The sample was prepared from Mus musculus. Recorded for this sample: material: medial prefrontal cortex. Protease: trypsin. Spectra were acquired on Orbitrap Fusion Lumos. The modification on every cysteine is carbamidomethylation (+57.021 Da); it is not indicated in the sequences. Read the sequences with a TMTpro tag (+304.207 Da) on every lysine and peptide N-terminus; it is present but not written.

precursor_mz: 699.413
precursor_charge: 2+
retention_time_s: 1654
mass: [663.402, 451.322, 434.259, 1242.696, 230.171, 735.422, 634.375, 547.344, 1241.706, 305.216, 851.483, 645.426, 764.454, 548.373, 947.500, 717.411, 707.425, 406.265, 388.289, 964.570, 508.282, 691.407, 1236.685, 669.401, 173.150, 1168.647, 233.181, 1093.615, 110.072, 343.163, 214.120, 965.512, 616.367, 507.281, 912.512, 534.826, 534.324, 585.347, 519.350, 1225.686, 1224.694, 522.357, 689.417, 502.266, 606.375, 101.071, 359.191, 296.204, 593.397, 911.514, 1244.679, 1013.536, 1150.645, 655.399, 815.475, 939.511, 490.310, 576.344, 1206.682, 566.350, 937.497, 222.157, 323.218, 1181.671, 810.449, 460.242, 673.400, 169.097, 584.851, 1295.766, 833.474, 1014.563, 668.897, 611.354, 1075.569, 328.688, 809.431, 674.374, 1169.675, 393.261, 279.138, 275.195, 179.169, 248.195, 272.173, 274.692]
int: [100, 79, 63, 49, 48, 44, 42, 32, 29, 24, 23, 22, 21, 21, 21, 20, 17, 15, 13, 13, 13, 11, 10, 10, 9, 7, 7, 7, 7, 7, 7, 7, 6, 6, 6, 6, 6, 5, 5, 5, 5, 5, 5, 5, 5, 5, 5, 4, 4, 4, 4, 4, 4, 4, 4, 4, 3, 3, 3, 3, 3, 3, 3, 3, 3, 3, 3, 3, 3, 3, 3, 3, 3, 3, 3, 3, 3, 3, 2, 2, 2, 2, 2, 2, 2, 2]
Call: ELSTPDK (99%)
Mods: only the fixed ones; Formula: C49[13C]14H106N10[15N]4O20; Calculated mass: 1396.8059 Da; Backbone bonds with an ion: 6 of 6; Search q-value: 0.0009; Observed mass: 1396.811 Da; Order not shown by the fragments: none
Peaks accounted for:
* 663.402 = y3
* 451.322 = y1
* 434.259 = b1
* 735.422 = b4
* 634.375 = b3
* 547.344 = b2
* 305.216 = tag ion
* 851.483 = y5
* 764.454 = y4
* 947.500 = b6
* 717.411 = b4-H2O
* 707.425 = a4
* 406.265 = a1
* 964.570 = y6
* 616.367 = b3-H2O
* 519.350 = a2
* 606.375 = a3
* 566.350 = y2
* 833.474 = y5-H2O